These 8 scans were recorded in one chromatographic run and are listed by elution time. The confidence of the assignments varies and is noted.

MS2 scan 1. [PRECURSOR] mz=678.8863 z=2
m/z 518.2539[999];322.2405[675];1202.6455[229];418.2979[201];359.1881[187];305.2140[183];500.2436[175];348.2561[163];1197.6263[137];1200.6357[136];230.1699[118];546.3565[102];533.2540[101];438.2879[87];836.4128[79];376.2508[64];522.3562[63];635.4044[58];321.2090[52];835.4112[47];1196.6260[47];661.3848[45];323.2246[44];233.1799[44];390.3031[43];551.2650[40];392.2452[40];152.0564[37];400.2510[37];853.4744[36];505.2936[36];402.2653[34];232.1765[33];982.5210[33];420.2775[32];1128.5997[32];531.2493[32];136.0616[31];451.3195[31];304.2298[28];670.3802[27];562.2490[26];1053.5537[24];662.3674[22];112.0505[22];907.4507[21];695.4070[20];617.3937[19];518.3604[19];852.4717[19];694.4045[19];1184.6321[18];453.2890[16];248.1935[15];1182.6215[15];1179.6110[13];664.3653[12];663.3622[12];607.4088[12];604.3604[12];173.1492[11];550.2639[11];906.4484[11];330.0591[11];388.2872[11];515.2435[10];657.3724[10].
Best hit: [TMTpro]-AEGTGDAK[TMTpro]
Probability correct: 0.65
Lower-ranked matches: anything else (0.35)
Interpreted peaks:
mz,ion
305.2140,tag ion
348.2561,a1
376.2508,b1
451.3195,y1
505.2936,b2
522.3562,y2
663.3622,b4
694.4045,y4
835.4112,b6
852.4717,y6
906.4484,b7

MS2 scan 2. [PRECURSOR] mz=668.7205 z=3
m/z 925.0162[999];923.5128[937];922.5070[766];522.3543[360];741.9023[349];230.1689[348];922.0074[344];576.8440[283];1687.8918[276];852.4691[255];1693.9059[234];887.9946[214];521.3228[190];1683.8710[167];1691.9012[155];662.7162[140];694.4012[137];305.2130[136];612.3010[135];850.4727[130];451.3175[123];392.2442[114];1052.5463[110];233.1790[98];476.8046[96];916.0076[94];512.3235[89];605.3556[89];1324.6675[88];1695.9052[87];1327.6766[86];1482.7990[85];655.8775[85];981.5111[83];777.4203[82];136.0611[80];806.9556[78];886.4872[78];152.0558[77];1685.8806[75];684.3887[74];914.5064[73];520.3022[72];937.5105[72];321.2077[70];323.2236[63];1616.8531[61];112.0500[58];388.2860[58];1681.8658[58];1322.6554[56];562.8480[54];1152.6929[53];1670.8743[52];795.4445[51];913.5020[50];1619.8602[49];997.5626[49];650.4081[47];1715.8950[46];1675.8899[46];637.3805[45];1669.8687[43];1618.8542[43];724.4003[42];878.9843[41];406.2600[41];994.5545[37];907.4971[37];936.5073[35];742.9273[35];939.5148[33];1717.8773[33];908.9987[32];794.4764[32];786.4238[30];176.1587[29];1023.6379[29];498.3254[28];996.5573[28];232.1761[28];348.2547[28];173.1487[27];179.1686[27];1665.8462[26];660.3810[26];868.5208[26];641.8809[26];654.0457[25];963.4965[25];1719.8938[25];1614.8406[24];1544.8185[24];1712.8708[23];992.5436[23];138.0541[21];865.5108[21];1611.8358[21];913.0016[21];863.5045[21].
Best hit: [TMTpro]-SQK[TMTpro]AEGTGDAK[TMTpro]
Probability correct: 0.99
Lower-ranked matches: none found
Protein: High mobility group nucleosome-binding domain-containing protein 4 (HMGN4, O00479) | Cleavage: one end was not made by the enzyme | Stretches of unproven order: none
Interpreted peaks:
mz,ion
305.2130,tag ion
392.2442,b1
451.3175,y1
476.8046,b3++
512.3235,b4++
520.3022,b2
522.3543,y2
576.8440,b5++
605.3556,b6++
637.3805,y3
655.8775,b7++
662.7162,precursor-H2O+++
684.3887,b8++
694.4012,y4
741.9023,b9++
742.9273,y9++
777.4203,b10++
795.4445,y5
806.9556,y10++
852.4691,y6
963.4965,y7-H2O
981.5111,y7
1023.6379,b4
1052.5463,y8
1482.7990,b9

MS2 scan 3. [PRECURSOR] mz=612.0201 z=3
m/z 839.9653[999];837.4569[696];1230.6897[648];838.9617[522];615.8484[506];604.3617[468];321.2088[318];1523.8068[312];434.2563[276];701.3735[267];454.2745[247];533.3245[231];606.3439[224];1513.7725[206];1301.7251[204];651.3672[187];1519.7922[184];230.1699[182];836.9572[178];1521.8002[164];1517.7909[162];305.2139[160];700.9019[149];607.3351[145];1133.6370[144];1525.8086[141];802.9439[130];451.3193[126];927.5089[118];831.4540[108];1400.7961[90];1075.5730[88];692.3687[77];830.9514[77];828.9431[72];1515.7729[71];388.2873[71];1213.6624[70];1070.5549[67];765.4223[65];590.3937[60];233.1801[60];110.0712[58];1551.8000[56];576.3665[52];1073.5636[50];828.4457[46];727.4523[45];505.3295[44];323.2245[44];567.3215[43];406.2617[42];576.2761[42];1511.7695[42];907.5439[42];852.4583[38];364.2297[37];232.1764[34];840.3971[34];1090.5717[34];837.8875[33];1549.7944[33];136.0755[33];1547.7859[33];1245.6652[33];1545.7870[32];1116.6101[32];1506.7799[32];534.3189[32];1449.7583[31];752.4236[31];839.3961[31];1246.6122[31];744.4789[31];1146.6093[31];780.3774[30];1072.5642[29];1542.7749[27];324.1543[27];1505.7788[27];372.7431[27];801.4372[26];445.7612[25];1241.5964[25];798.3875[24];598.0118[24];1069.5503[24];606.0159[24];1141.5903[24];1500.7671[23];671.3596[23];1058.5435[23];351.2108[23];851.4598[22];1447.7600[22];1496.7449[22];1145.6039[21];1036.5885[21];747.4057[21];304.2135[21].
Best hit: [TMTpro]-EVAPPEYHRK[TMTpro]
Probability correct: 0.99
Lower-ranked matches: none found
Protein: Mortality factor 4-like protein 1 (MORF4L1, Q9UBU8) | Cleavage: one end was not made by the enzyme | Stretches of unproven order: none
Interpreted peaks:
mz,ion
110.0712,Imm-H
136.0755,Imm-Y
304.2135,y2++
305.2139,tag ion
324.1543,int(PPE)
364.2297,y3-NH3++
372.7431,y3++
406.2617,a1
434.2563,b1
445.7612,y4-NH3++
451.3193,y1
454.2745,y4++
505.3295,a2
533.3245,b2
567.3215,y6++
576.3665,a3
590.3937,y2-NH3
604.3617,b3
606.0159,precursor-H2O+++
606.3439,precursor-NH3+++
607.3351,y7-NH3++
615.8484,y7++
651.3672,y8++
692.3687,b9++
700.9019,y9++
727.4523,y3-NH3
744.4789,y3
780.3774,int(PPEYHR)
907.5439,y4
927.5089,b6
1036.5885,y5
1072.5642,b7-H2O
1090.5717,b7
1116.6101,y6-NH3
1133.6370,y6
1213.6624,y7-NH3
1230.6897,y7
1301.7251,y8
1400.7961,y9

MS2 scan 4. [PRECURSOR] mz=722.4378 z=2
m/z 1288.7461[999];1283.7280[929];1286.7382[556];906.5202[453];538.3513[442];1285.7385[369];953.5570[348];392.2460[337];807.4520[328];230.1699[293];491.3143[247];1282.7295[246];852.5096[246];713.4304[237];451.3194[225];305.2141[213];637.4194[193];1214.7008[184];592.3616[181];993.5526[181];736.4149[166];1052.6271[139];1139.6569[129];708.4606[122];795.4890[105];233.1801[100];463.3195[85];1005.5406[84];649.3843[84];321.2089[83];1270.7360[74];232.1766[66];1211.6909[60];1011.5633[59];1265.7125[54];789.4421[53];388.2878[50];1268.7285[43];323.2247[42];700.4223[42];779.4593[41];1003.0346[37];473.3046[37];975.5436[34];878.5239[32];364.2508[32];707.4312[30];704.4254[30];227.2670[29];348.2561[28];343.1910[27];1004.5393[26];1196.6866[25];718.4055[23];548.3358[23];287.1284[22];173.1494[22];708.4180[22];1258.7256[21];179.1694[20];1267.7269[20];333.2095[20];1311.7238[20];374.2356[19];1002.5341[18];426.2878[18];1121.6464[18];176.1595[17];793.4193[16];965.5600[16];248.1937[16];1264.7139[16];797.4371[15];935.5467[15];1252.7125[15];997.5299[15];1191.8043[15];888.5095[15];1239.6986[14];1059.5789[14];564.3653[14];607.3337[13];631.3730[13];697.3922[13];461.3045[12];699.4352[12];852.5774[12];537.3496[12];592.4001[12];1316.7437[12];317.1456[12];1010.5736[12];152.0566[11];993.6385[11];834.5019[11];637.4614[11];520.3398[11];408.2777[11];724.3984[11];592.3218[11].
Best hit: [TMTpro]-SVTGSAVSK[TMTpro]
Probability correct: 0.99
Lower-ranked matches: none found
Protein: Phosphatidylinositol-binding clathrin assembly protein (PICALM, Q13492) | Cleavage: one end was not made by the enzyme | Stretches of unproven order: none
Interpreted peaks:
mz,ion
305.2141,tag ion
317.1456,int(TGSA)
364.2508,a1
392.2460,b1
451.3194,y1
463.3195,a2
473.3046,b2-H2O
491.3143,b2
520.3398,y2-H2O
538.3513,y2
564.3653,a3
592.3616,b3
631.3730,b4-H2O
637.4194,y3
649.3843,b4
708.4180,a5
708.4606,y4
713.4304,precursor-H2O++
718.4055,b5-H2O
736.4149,b5
779.4593,a6
789.4421,b6-H2O
795.4890,y5
807.4520,b6
834.5019,y6-H2O
852.5096,y6
878.5239,a7
888.5095,b7-H2O
906.5202,b7
935.5467,y7-H2O
953.5570,y7
965.5600,a8
975.5436,b8-H2O
993.5526,b8
1052.6271,y8

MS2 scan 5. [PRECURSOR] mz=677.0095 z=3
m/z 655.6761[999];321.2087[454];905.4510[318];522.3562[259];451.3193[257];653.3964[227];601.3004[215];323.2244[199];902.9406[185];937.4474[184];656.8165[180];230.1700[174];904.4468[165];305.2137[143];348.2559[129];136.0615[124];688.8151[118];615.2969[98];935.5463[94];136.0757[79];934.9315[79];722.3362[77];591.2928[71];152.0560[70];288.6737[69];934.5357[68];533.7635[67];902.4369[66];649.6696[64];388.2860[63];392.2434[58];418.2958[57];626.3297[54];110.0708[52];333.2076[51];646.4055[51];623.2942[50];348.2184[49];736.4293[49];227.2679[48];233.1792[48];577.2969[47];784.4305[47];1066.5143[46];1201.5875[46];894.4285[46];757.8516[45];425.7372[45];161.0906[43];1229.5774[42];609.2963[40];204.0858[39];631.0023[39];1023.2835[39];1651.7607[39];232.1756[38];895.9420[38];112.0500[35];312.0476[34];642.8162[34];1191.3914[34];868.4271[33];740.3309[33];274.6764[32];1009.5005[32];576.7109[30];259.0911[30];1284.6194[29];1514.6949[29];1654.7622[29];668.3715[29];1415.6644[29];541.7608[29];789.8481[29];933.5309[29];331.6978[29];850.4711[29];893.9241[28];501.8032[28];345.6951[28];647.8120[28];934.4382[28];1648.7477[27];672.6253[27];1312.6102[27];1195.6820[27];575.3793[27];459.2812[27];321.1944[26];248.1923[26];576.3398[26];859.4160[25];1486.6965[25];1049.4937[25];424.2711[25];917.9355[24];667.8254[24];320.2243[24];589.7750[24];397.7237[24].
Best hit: [TMTpro]-RDNSTMGYM[Oxidation]MAK[TMTpro]
Probability correct: 0.98
Lower-ranked matches: none found
Cleavage: one end was not made by the enzyme | Stretches of unproven order: R1-D2, S4-M6
Interpreted peaks:
mz,ion
136.0757,Imm-Y
288.6737,b2++
305.2137,tag ion
345.6951,b3++
451.3193,y1
522.3562,y2
533.7635,b7++
576.3398,b2
615.2969,b8++
653.3964,y3
655.6761,precursor-CH4SO+++
688.8151,b9++
736.4293,y4-CH4SO
789.8481,b11++
1009.5005,b6
1049.4937,b7-NH3
1066.5143,b7
1201.5875,a8
1229.5774,b8
1514.6949,b11-CH4SO

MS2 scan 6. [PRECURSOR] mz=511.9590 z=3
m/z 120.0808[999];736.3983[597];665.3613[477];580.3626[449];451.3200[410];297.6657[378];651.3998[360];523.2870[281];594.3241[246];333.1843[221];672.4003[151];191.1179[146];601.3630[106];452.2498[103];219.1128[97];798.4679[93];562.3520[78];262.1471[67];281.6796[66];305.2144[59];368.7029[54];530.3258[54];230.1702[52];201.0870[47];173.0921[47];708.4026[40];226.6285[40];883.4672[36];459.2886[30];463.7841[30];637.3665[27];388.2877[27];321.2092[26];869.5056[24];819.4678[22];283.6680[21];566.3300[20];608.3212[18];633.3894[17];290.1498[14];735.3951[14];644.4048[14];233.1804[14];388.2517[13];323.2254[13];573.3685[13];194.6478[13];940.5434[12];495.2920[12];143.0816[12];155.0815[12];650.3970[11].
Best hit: [TMTpro]-M[Oxidation]AAAAFAEK[TMTpro]
Probability correct: 0.99
Lower-ranked matches: none found
Protein: PRELI domain containing protein 3B (PRELID3B, Q9Y3B1) | Cleavage: one end was not made by the enzyme | Stretches of unproven order: none
Interpreted peaks:
mz,ion
120.0808,Imm-F
143.0816,int(AA)
173.0921,int(AE-CO)
191.1179,int(AF-CO)
201.0870,int(AE)
219.1128,int(AF)
281.6796,y2-H2O++
290.1498,int(AAF)
305.2144,tag ion
451.3200,y1
452.2498,b1
459.2886,b2-CH4SO
495.2920,a2
523.2870,b2
530.3258,b3-CH4SO
562.3520,y2-H2O
566.3300,a3
580.3626,y2
594.3241,b3
601.3630,b4-CH4SO
633.3894,y3-H2O
637.3665,a4
651.3998,y3
665.3613,b4
672.4003,b5-CH4SO
708.4026,a5
736.3983,b5
798.4679,y4
819.4678,b6-CH4SO
869.5056,y5
883.4672,b6
940.5434,y6

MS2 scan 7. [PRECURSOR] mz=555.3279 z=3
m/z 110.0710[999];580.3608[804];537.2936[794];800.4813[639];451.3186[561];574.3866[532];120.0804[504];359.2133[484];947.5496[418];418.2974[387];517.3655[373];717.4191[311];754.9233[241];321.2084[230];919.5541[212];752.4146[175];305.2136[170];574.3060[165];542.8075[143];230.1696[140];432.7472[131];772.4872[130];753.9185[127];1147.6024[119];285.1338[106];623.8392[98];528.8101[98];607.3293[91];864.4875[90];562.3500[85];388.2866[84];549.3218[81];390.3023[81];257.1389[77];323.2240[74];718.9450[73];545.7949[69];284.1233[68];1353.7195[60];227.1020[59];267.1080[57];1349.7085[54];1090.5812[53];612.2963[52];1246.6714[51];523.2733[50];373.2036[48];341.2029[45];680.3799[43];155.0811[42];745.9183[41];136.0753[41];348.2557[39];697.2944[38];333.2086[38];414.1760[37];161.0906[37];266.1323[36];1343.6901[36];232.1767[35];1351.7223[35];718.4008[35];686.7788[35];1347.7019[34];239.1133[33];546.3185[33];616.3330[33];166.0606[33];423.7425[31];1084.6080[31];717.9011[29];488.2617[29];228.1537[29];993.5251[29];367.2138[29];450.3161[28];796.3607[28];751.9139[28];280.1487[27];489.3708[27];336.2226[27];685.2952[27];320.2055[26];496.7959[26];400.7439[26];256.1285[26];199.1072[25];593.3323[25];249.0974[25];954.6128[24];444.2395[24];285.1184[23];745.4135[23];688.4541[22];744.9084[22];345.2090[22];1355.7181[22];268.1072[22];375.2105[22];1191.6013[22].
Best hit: [TMTpro]-LVGPEFHEK[TMTpro]
Probability correct: 0.99
Lower-ranked matches: none found
Protein: Plectin (PLEC, Q15149) | Cleavage: one end was not made by the enzyme | Stretches of unproven order: none
Interpreted peaks:
mz,ion
110.0710,Imm-H
120.0804,Imm-F
155.0811,int(GP)
199.1072,int(PE-CO)
227.1020,int(PE)
239.1133,int(HE-CO)
249.0974,int(HE-H2O)
257.1389,int(FH-CO)
267.1080,int(HE)
284.1233,int(GPE)
285.1338,int(FH)
305.2136,tag ion
359.2133,y3++
390.3023,a1
414.1760,int(EFH)
418.2974,b1
423.7425,y4-H2O++
432.7472,y4++
451.3186,y1
488.2617,y5-H2O++
489.3708,a2
517.3655,b2
542.8075,b7++
545.7949,y6++
549.3218,precursor-H2O+++
562.3500,y2-H2O
574.3060,y7++
574.3866,b3
580.3608,y2
607.3293,b8++
623.8392,y8++
717.4191,y3
772.4872,a5
800.4813,b5
864.4875,y4
919.5541,a6
947.5496,b6
993.5251,y5
1084.6080,b7
1090.5812,y6
1147.6024,y7
1246.6714,y8

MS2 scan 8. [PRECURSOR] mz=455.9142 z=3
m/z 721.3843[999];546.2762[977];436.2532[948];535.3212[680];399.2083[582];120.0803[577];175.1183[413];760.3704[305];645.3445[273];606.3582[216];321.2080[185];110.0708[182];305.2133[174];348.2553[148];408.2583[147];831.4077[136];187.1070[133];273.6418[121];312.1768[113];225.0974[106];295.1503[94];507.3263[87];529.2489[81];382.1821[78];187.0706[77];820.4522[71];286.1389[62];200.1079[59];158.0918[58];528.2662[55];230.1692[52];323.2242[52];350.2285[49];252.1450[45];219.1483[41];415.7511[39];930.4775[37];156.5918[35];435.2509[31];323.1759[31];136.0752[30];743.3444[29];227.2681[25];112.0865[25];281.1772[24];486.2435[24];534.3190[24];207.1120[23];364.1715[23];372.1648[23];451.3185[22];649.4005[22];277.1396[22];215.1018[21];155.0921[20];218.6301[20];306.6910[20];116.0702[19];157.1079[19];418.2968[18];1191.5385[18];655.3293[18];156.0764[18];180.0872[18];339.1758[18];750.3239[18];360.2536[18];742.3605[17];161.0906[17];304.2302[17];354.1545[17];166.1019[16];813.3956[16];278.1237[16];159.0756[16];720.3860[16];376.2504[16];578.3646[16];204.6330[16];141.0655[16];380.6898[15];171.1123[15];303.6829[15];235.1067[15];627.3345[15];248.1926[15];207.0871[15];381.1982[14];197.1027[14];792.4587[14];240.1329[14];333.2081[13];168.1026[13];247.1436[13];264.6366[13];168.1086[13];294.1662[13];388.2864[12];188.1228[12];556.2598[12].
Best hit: [TMTpro]-MVADVFSHR
Probability correct: 0.99
Lower-ranked matches: none found
Protein: Ubiquitin carboxyl-terminal hydrolase 11 (USP11, P51784) | Cleavage: one end was not made by the enzyme | Stretches of unproven order: none
Interpreted peaks:
mz,ion
110.0708,Imm-H
112.0865,Imm-R-NH3
120.0803,Imm-F
156.5918,y2++
157.1079,y1-H2O
158.0918,y1-NH3
159.0756,int(AD-CO)
171.1123,int(VA)
175.1183,y1
187.0706,int(AD)
187.1070,int(DV-CO)
197.1027,int(SH-CO)
200.1079,y3++
207.0871,int(SH-H2O)
207.1120,int(FS-CO)
215.1018,int(DV)
219.1483,int(VF-CO)
225.0974,int(SH)
235.1067,int(FS)
247.1436,int(VF)
264.6366,y4-H2O++
273.6418,y4++
286.1389,int(VAD)
294.1662,y2-H2O
295.1503,y2-NH3
305.2133,tag ion
312.1768,y2
323.1759,y5++
354.1545,int(FSH-H2O)
372.1648,int(FSH)
380.6898,y6++
381.1982,y3-H2O
382.1821,y3-NH3
399.2083,y3
408.2583,a1
436.2532,b1
507.3263,a2
528.2662,y4-H2O
529.2489,y4-NH3
535.3212,b2
546.2762,y4
578.3646,a3
606.3582,b3
627.3345,y5-H2O
645.3445,y5
721.3843,b4
742.3605,y6-H2O
743.3444,y6-NH3
760.3704,y6
792.4587,a5
813.3956,y7-H2O
820.4522,b5
831.4077,y7
930.4775,y8

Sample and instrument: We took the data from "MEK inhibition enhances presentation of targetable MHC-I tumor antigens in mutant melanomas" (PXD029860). The sample was prepared from Homo sapiens. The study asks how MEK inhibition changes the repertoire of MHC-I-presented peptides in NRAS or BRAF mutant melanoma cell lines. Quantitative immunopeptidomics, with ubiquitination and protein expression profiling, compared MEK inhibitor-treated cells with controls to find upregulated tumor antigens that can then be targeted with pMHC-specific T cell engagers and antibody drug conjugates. Sample details: strain: SK-MEL-28; material: melanoma cells. For digestion, trypsin was used. Fragment spectra were generated by HCD and measured on Orbitrap Exploris 480.